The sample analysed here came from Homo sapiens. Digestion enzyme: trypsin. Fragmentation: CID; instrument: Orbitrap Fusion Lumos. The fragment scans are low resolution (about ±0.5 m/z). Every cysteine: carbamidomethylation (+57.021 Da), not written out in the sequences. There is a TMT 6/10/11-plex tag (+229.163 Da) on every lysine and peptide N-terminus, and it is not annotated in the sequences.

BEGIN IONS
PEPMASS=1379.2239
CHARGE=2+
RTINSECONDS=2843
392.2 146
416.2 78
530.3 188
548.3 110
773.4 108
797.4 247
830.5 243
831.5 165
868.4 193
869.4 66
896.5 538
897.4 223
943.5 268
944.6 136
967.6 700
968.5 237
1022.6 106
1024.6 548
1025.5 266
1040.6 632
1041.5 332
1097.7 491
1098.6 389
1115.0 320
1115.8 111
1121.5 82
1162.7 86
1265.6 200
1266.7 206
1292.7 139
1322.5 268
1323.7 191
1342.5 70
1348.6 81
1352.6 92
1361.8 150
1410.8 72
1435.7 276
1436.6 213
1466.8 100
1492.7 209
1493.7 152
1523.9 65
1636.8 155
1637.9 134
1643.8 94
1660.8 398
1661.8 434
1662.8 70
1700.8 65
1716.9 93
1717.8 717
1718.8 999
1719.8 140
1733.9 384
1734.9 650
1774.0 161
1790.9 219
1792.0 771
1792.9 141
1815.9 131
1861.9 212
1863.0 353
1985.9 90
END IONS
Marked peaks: 1717.8 b19, 967.6 b9, 1040.6 y8, 1024.6 b10, 896.5 b8, 1097.7 y9, 1661.8 b18 isotope, 1660.8 b18, 1098.6 y9 isotope, 1733.9 y17, 1041.5 y8 isotope, 1115.0 y23++, 1435.7 b15, 943.5 y7, 1025.5 b10 isotope, 797.4 b7, 830.5 y6, 968.5 b9 isotope, 897.4 b8 isotope, 1790.9 y18, 1436.6 b15 isotope, 1861.9 y19, 1492.7 b16, 1265.6 y11, 868.4 a8, 530.3 b4, 831.5 y6 isotope, 1774.0 y18-NH3, 1636.8 y16, 1493.7 b16 isotope, 944.6 y7 isotope, 1637.9 y16 isotope, 773.4 y5, 1022.6 y8-H2O, 1466.8 y14, 1716.9 y17-NH3, 1162.7 y25-H2O++, 1121.5 b11, 1348.6 b14, 416.2 b2, 1523.9 y15, 1700.8 b19-NH3
Best candidate: GEGGPP[Oxidation]GVAGPP[Oxidation]GGSGPAGPP[Oxidation]GP[Oxidation]QGVK (confidence 65%)
Measured neutral mass: 2756.433 Da